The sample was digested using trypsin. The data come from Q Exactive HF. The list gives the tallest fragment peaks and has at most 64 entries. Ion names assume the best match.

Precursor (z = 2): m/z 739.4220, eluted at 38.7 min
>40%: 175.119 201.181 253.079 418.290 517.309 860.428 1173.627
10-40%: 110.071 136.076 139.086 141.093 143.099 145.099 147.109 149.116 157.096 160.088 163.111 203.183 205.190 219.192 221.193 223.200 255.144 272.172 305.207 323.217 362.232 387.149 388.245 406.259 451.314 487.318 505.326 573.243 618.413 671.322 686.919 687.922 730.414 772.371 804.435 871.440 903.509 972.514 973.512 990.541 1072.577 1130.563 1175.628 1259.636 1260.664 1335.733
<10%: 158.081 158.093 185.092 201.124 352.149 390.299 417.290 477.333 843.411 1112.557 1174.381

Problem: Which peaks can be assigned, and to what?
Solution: 175.119 y1, 517.309 y4, 860.428 y7, 973.512 y8, 1072.577 y9, 406.259 b1, 505.326 b2, 618.413 b3, 158.093 y1-17, 843.411 y7-17, 487.318 b2-18, 477.333 a2, 730.414 parent-18^2

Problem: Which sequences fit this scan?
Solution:
  [iTRAQ8plex]-TVLPMN[Deamidated]TQIR (0.98)

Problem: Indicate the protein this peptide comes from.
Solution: Cytochrome c oxidase subunit 2 (COX2, A6YIJ5), residues 142 to 151.

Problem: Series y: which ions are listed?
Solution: y1, y4, y7, y8 and y9.